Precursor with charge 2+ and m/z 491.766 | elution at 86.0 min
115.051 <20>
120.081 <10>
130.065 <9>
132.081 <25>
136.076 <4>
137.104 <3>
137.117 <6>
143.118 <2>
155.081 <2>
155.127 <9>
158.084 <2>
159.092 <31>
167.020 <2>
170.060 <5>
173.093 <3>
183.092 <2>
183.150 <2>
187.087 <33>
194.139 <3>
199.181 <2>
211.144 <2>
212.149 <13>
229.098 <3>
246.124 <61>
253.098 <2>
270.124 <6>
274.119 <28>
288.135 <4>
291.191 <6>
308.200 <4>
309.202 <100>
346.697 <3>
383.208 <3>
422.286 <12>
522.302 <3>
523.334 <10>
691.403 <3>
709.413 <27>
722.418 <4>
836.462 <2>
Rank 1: SWWTLPGK[Label:13C(6)15N(2)]
Est. probability: 99%
Formula: C42[13C]6H67N9[15N]2O11; Intensity explained: 69%; Cleavages seen: 6 of 7; Protein match: Epithelial membrane protein 3 (EMP3, P54852); Position in protein: 27-34; Observed mass: 981.517 Da; Order not shown by the fragments: S1-W2
Peak annotations:
ion	m/z
y1-H2O	137.117
int PG	155.081
y1	155.127
imm W	159.092
int LP-CO	183.150
y2-H2O	194.139
int LP	211.144
y2	212.149
a2	246.124
int WT-H2O	270.124
b2	274.119
int WT	288.135
y3-H2O	291.191
y3	309.202
y6-NH3^2	346.697
y4	422.286
y5	523.334
y6-H2O	691.403
y6	709.413

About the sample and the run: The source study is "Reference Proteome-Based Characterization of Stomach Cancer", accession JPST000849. Sample from Homo sapiens. Conditions of this sample: strain: SNU-1; material: cells; health: stomach cancer; fraction: fraction 7. The proteins were cleaved with trypsin. Instrument used: Q Exactive. Fragmentation used: HCD.